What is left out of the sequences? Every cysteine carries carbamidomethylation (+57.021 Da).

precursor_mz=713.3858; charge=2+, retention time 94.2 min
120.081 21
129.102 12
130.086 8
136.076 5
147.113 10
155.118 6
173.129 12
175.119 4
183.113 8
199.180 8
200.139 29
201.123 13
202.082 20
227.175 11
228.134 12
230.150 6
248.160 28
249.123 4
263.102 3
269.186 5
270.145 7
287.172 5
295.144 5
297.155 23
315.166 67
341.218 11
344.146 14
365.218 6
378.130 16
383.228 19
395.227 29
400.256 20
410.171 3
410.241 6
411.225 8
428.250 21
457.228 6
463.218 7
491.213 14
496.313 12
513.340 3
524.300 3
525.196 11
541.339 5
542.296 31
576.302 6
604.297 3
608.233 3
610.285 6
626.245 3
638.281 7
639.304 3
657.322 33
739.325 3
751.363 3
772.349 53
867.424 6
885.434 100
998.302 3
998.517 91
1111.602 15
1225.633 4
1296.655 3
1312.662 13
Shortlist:
1. LSNLLLDDFFTK (confidence 99%)
Modified residues: none | Chemical formula: C67H104N14O20 | Precursor error: +1.3 ppm | Share of listed intensity explained: 86% | Protein match: 6-phosphogluconate dehydrogenase, decarboxylating (552712, A0A7M7GZD5) | Residues: 385-396 | Measured neutral mass: 1424.757 Da
Peak assignments:
147.113 y1+
248.160 y2+
395.227 y3+
542.296 y4+
657.322 y5+
772.349 y6+
885.434 y7+
998.517 y8+
1111.602 y9+
1225.633 y10+
201.123 b2+
315.166 b3+
428.250 b4+
541.339 b5+
129.102 y1-H2O+
130.086 y1-NH3+
230.150 y2-H2O+
867.424 y7-H2O+
183.113 b2-H2O+
297.155 b3-H2O+
410.241 b4-H2O+
411.225 b4-NH3+
173.129 a2+
287.172 a3+
400.256 a4+
513.340 a5+
199.180 LL-CO internal
200.139 NL-CO internal
202.082 SN internal
227.175 LL internal
228.134 NL internal
249.123 FT internal
263.102 DF internal
295.144 FF internal
341.218 NLL internal
344.146 LDD internal
378.130 DDF internal
410.171 DFF internal
457.228 LLDD internal
491.213 LDDF internal
525.196 DDFF internal
120.081 imm. F

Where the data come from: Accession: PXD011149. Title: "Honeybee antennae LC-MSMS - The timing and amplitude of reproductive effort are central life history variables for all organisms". Origin (species): Apis mellifera. The digestion used trypsin. Note that the instrument was Q Exactive.